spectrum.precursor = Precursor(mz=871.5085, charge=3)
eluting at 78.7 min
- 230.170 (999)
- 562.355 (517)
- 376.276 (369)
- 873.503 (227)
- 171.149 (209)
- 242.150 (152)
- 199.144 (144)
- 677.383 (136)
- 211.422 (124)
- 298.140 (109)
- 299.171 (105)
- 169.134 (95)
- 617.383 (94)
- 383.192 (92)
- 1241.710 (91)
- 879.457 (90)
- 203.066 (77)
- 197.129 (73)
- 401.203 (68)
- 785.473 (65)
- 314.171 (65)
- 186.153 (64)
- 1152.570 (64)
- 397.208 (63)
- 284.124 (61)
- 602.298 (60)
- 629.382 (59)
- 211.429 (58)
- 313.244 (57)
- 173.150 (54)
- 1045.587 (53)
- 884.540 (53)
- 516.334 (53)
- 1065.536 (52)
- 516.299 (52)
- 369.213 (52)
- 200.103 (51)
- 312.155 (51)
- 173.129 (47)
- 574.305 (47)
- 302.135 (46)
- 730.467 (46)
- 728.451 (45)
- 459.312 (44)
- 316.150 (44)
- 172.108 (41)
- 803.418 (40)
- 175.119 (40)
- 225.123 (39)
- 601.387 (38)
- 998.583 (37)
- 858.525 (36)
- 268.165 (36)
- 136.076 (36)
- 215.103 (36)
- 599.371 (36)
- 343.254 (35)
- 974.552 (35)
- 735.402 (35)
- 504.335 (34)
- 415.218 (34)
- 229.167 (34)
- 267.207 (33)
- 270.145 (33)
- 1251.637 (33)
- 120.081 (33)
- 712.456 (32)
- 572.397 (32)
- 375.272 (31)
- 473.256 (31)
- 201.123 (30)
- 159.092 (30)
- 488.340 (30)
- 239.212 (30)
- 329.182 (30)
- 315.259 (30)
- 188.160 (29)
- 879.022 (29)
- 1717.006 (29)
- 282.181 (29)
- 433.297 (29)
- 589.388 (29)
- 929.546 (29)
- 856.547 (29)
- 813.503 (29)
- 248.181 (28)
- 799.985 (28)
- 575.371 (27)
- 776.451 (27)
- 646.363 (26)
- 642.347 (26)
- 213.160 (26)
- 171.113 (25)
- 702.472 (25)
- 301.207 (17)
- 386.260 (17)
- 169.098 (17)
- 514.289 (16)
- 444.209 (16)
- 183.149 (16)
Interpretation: VVDSLQLTGTK(+229.16)PVATPVDWK(+229.16)
Posterior probability: 99%
Elemental formula: C114[13C]8H200N26[15N]2O34
Monoisotopic mass: 2611.4991 Da
Share of listed intensity explained: 56%
Bond coverage: 16 of 19
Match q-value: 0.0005
Protein match: Peroxiredoxin-6 (Prdx6, O08709)
Fragment annotation:
| m/z | ion |
|---|---|
| 159.092 | imm. W |
| 171.149 | a2 |
| 199.144 | b2 |
| 230.170 | intact tag |
| 268.165 | PVA internal |
| 270.145 | ATP internal |
| 284.124 | VDS-H2O internal |
| 298.140 | DSL-H2O internal |
| 302.135 | VDS internal |
| 312.155 | PVD internal |
| 314.171 | b3 |
| 316.150 | DSL internal |
| 329.182 | SLQ internal |
| 369.213 | PVAT internal |
| 376.276 | y1 |
| 383.192 | b4-H2O |
| 401.203 | b4 |
| 415.218 | VDSL internal |
| 444.209 | DSLQ internal |
| 514.289 | b5 |
| 516.334 | GTK(+229.16) internal |
| 562.355 | y2 |
| 617.383 | TGTK(+229.16) internal |
| 642.347 | b6 |
| 677.383 | y3 |
| 776.451 | y4 |
| 799.985 | y10++ |
| 873.503 | y5 |
| 879.022 | y12++ |
| 929.546 | y13++ |
| 974.552 | y6 |
| 1045.587 | y7 |
| 1241.710 | y9 |

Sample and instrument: The material is from Mus musculus. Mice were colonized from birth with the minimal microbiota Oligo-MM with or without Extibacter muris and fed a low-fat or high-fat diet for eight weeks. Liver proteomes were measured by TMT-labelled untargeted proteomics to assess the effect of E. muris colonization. The sample: material: liver. The sample was digested using trypsin. The peptides were measured on Q Exactive HF.